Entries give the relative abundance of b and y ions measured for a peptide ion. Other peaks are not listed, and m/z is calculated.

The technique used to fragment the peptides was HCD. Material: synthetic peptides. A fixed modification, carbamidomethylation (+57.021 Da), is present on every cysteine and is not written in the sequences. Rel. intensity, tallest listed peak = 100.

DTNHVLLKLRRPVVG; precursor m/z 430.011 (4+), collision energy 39
575.893|100 = y(10)++
625.427|79 = y(11)++
519.351|65 = y(9)++
462.809|43 = y(8)++
462.973|26 = y(12)+++
693.956|20 = y(12)++
398.761|13 = y(7)++
468.184|8 = b(4)
175.108|8 = y(2)
527.330|6 = y(5)
371.229|3 = y(4)

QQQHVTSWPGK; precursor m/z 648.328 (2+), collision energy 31
301.187|100 = y(3)
147.113|26 = y(1)
675.346|19 = y(6)
204.134|17 = y(2)
774.414|12 = y(7)
487.266|11 = y(4)
911.473|11 = y(8)
574.298|9 = y(5)
257.124|8 = b(2)
995.469|6 = b(8)
621.310|6 = b(5)
1039.532|5 = y(9)
809.390|5 = b(7)
522.242|5 = b(4)
338.177|4 = y(6)++
584.299|4 = y(10)++
722.358|4 = b(6)

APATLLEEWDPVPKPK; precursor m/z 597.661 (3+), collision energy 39
244.166|100 = y(2)
469.313|93 = y(4)
665.434|48 = y(6)
169.097|17 = b(2)
454.266|10 = b(5)
568.382|8 = y(5)
825.435|7 = b(8)
341.182|7 = b(4)
567.350|7 = b(6)
696.393|7 = b(7)
147.113|6 = y(1)
372.261|6 = y(3)
780.461|6 = y(7)
240.134|5 = b(3)
333.221|4 = y(6)++
966.541|3 = y(8)
1126.542|3 = b(10)
1224.626|2 = y(10)
1095.583|2 = y(9)
235.160|2 = y(4)++
1337.710|1 = y(11)
1011.515|1 = b(9)
669.359|1 = y(11)++
390.734|1 = y(7)++
776.424|1 = y(13)++

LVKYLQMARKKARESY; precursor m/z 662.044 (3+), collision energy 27
886.485|100 = y(14)++
822.438|94 = y(13)++
740.906|44 = y(12)++
684.364|16 = y(11)++
213.160|12 = b(2)
936.020|10 = y(15)++
182.081|7 = y(1)
504.318|6 = b(4)
620.335|5 = y(10)++
341.255|3 = b(3)
554.815|2 = y(9)++
680.418|2 = b(11)++
625.294|2 = y(5)
519.296|2 = y(8)++
617.402|1 = b(5)
753.389|1 = y(6)
881.484|1 = y(7)
616.371|1 = b(10)++
552.323|1 = b(9)++

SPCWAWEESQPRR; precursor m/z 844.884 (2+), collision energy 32
175.119|100 = y(1)
801.368|55 = y(12)++
672.826|41 = y(10)++
752.841|39 = y(11)++
1158.565|32 = y(9)
345.123|28 = b(3)
602.239|28 = b(5)
643.363|27 = y(5)
772.406|26 = y(6)
1087.528|24 = y(8)
531.202|21 = b(4)
1514.648|20 = b(12)
428.273|16 = y(3)

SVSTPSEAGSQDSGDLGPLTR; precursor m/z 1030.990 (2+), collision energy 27
1031.464|100 = b(11)
843.900|95 = y(17)++
1302.628|28 = y(13)
894.424|19 = y(18)++
1686.793|19 = y(17)
1373.666|17 = y(14)
543.325|14 = y(5)
187.108|10 = b(2)
656.409|10 = y(6)
915.489|9 = y(9)
1245.607|8 = y(12)
937.940|7 = y(19)++
486.303|7 = y(4)
175.119|5 = y(1)
1589.740|5 = y(16)
828.457|4 = y(8)
1158.575|4 = y(11)
274.140|3 = b(3)
1146.491|3 = b(12)
276.167|2 = y(2)

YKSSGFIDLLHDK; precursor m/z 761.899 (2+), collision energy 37
399.199|100 = y(3)
1231.632|69 = y(11)
625.367|37 = y(5)
512.283|34 = y(4)
292.166|30 = b(2)
740.394|27 = y(6)
262.140|25 = y(2)
898.430|20 = b(8)
147.113|19 = y(1)
1057.568|19 = y(9)
1144.600|18 = y(10)

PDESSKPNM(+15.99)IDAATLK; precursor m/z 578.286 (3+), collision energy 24
818.398|100 = y(15)++
760.885|64 = y(14)++
213.087|38 = b(2)
696.364|37 = y(13)++
147.113|18 = y(1)
545.284|16 = y(10)++
342.130|16 = b(3)
260.197|15 = y(2)
652.848|14 = y(12)++
618.346|12 = y(6)
615.769|10 = b(11)++
1089.561|7 = y(10)
429.162|6 = b(4)
644.289|6 = b(6)

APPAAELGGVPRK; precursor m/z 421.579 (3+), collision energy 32
613.378|100 = y(6)
169.097|65 = b(2)
400.267|57 = y(3)
547.819|55 = y(11)++
726.462|48 = y(7)
926.542|44 = y(9)
556.357|25 = y(5)
997.579|24 = y(10)
855.505|22 = y(8)
596.346|11 = y(12)++
537.267|9 = b(6)
337.187|8 = b(4)
147.113|7 = y(1)
428.256|6 = y(8)++
363.735|6 = y(7)++
200.637|6 = y(3)++
307.193|6 = y(6)++
499.293|5 = y(10)++
266.150|5 = b(3)
463.775|5 = y(9)++
408.224|3 = b(5)
278.682|1 = y(5)++
764.394|1 = b(9)
250.171|1 = y(4)++

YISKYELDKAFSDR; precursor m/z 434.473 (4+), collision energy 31
622.301|100 = y(10)++
595.283|64 = y(5)
524.246|63 = y(4)
486.912|53 = y(12)+++
729.865|40 = y(12)++
175.119|37 = y(1)
377.178|36 = y(3)
476.248|27 = y(8)++
540.770|22 = y(9)++
686.349|19 = y(11)++
362.193|18 = y(6)++
524.607|17 = y(13)+++
838.405|16 = y(7)
723.369|15 = b(12)++
723.378|15 = y(6)
457.902|13 = y(11)+++
419.706|11 = y(7)++
951.489|11 = y(8)
784.388|9 = b(6)
277.155|6 = b(2)
1080.532|5 = y(9)
392.697|5 = b(6)++
1243.595|3 = y(10)
262.627|3 = y(4)++
290.146|3 = y(2)
298.145|2 = y(5)++
492.282|2 = b(4)

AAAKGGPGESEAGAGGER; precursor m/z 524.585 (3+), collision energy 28
546.263|100 = y(6)
617.300|68 = y(7)
418.204|40 = y(4)
739.373|27 = b(9)
478.228|22 = b(11)++
489.242|18 = y(5)
143.081|16 = b(2)
370.190|15 = b(9)++
715.337|15 = y(16)++
746.343|15 = y(8)
826.405|12 = b(10)
955.448|12 = b(11)
542.257|11 = b(13)++
413.706|10 = b(10)++
309.154|8 = y(7)++
833.375|7 = y(9)
175.119|5 = y(1)

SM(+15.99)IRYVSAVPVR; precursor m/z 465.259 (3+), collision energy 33
371.240|100 = y(3)
175.119|24 = y(1)
628.378|20 = y(6)
186.124|19 = y(3)++
580.351|15 = y(10)++
470.309|12 = y(4)
541.346|11 = y(5)
924.461|11 = b(8)
235.075|8 = b(2)
667.323|7 = b(5)
274.187|6 = y(2)
504.260|6 = b(4)
252.634|4 = b(4)++
523.809|4 = y(9)++
334.165|3 = b(5)++
853.424|3 = b(7)
766.392|3 = b(6)
427.215|3 = b(7)++
235.658|2 = y(4)++
383.699|2 = b(6)++
653.869|1 = y(11)++
727.446|1 = y(7)
890.509|1 = y(8)
314.692|1 = y(6)++
348.159|1 = b(3)
462.734|1 = b(8)++
1023.529|1 = b(9)
271.176|1 = y(5)++

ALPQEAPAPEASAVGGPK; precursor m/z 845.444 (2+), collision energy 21
753.383|100 = y(16)++
1080.568|23 = y(12)
610.320|17 = b(6)
1151.605|4 = y(13)
539.282|3 = b(5)
912.479|3 = y(10)
1280.648|2 = y(14)
778.409|2 = b(8)
358.208|1 = y(4)
410.240|1 = b(4)
983.516|1 = y(11)
809.925|1 = y(17)++
707.372|1 = b(7)
1505.759|1 = y(16)
1408.707|1 = y(15)
185.128|1 = b(2)
1332.679|1 = b(14)
686.383|1 = y(8)
282.181|1 = b(3)
576.306|1 = y(13)++
704.857|1 = y(15)++
615.346|1 = y(7)
540.788|1 = y(12)++
301.187|1 = y(3)
457.277|1 = y(5)
528.314|1 = y(6)
1389.701|1 = b(15)
244.166|1 = y(2)
1075.542|1 = b(11)
1004.505|1 = b(10)
815.426|1 = y(9)
640.828|1 = y(14)++
1446.722|1 = b(16)
875.462|1 = b(9)
1233.611|1 = b(13)